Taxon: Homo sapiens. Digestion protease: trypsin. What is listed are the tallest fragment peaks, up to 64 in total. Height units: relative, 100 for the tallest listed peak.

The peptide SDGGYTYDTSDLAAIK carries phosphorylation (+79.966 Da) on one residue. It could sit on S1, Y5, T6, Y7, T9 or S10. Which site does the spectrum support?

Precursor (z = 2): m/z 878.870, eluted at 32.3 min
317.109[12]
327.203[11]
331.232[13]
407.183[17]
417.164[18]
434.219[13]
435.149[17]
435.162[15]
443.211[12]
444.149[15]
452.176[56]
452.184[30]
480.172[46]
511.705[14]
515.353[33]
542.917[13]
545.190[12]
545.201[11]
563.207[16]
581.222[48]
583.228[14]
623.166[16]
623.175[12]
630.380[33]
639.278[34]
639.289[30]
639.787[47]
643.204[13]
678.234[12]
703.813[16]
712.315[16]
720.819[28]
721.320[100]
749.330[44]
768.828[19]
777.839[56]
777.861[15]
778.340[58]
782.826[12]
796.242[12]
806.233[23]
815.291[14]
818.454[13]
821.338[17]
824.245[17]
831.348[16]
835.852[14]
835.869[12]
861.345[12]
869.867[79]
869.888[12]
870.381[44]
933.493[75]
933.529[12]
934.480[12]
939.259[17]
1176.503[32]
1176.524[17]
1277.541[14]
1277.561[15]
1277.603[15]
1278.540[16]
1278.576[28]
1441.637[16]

Checked against b6 at 581.222 and y10 at 1176.524: Y7 fits, no fit for T6. On the basis of b5 at 480.172, b6 at 581.222 and y11^2 at 639.289, the site that fits is Y7, not Y5. b7 at 824.245, y9 at 933.493 and b8 at 939.259: consistent with Y7, not with T9. The modification is assigned to Y7: SDGGYTY(ph)DTSDLAAIK.

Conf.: almost certain, 99%
Assignments: 331.232 y3, 515.353 y5, 630.380 y6, 818.454 y8, 933.493 y9, 1176.524 y10, 1277.561 y11, 639.289 y11^2, 720.819 y12^2, 749.330 y13^2, 777.839 y14^2, 317.109 b4, 480.172 b5, 581.222 b6, 824.245 b7, 939.259 b8, 712.315 y12-NH3^2, 768.828 y14-H2O^2, 563.207 b6-H2O, 806.233 b7-H2O, 452.176 a5, 869.867 precursor-H2O^2, 623.175 int(YTY(ph)D), 639.787 y11^2 iso1, 778.340 y14^2 iso1